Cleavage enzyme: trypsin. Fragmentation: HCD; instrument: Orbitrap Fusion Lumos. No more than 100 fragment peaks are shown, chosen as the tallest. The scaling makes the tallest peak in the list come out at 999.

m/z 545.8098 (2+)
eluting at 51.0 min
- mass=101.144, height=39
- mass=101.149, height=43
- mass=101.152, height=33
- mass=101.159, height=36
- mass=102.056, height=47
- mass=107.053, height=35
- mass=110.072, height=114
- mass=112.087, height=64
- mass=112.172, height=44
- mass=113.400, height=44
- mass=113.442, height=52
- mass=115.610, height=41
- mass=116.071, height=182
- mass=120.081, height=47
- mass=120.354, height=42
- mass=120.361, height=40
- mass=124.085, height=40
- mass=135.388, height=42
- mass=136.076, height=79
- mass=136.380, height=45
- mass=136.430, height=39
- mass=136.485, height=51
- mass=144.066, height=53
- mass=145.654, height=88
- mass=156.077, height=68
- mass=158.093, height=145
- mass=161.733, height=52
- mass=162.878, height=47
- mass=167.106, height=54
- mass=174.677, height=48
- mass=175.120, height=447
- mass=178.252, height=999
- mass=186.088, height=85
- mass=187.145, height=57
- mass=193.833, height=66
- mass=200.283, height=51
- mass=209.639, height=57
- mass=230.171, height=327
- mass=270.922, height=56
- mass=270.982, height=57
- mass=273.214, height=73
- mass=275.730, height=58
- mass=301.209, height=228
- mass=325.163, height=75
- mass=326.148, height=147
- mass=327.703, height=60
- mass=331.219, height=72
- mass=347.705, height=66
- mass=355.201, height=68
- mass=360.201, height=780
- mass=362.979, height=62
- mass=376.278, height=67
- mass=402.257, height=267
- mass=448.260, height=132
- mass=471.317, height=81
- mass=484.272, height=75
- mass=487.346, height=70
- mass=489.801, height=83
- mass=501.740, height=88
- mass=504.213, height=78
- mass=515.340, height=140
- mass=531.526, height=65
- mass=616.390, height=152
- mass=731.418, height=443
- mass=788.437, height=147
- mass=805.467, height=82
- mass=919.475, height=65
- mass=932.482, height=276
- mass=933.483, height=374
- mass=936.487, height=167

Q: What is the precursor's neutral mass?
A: 1089.605 Da, from (m/z − 1.00728) × 2.

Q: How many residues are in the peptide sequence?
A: 8 residues in total.

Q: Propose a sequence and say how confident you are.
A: [+229.1629]-ATLTDGQR
Confidence: secure, 98%
Alternatives: none

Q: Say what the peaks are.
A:
  175.120 y1
  360.201 y3
  301.209 b1
  402.257 b2
  515.340 b3
  616.390 b4
  731.418 b5
  788.437 b6
  158.093 y1-NH3
  273.214 a1
  487.346 a3
  112.087 Imm-R-NH3
  230.171 whole tag

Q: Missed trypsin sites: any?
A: No, none.